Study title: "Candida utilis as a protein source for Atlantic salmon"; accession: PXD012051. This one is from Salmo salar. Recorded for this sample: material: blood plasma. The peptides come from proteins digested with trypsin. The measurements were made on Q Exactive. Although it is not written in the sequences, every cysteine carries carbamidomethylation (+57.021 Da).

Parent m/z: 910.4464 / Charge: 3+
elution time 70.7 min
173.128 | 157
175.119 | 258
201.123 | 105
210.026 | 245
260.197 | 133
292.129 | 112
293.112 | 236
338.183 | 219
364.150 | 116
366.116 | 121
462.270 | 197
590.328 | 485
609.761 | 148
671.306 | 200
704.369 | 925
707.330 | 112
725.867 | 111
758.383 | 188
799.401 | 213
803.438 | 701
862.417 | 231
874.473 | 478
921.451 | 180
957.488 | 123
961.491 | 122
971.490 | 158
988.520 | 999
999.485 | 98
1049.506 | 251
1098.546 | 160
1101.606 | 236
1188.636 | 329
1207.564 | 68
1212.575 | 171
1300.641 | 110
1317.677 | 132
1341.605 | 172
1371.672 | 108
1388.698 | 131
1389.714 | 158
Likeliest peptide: SLHKYEYQYEAESLNAVNGASSLR
Confidence: 99%
Mass error: +3.0 ppm
Cleavages seen: 17 of 23
Protein: Apolipoprotein B-100 isoform X1 (apobb.1, A0A1S3M8X5)
Protein positions: 39-62
Marked peaks:
173.128 | 157 <a2+>
175.119 | 258 <y1+>
201.123 | 105 <b2+>
210.026 | 245 <?>
260.197 | 133 <?>
292.129 | 112 <int(YQ)>
293.112 | 236 <int(YE)>
338.183 | 219 <b3+>
364.150 | 116 <int(YEA)>
366.116 | 121 <?>
462.270 | 197 <y4+>
590.328 | 485 <y6+>
609.761 | 148 <?>
671.306 | 200 <b10++>
704.369 | 925 <y7+>
707.330 | 112 <?>
725.867 | 111 <?>
758.383 | 188 <b6+>
799.401 | 213 <?>
803.438 | 701 <y8+>
862.417 | 231 <?>
874.473 | 478 <y9+>
921.451 | 180 <b7+>
957.488 | 123 <?>
961.491 | 122 <?>
971.490 | 158 <y10-NH3+>
988.520 | 999 <y10+>
999.485 | 98 <?>
1049.506 | 251 <b8+>
1098.546 | 160 <?>
1101.606 | 236 <y11+>
1188.636 | 329 <y12+>
1207.564 | 68 <?>
1212.575 | 171 <b9+>
1300.641 | 110 <y13-NH3+>
1317.677 | 132 <y13+>
1341.605 | 172 <b10+>
1371.672 | 108 <y14-NH3+>
1388.698 | 131 <y14+>
1389.714 | 158 <?>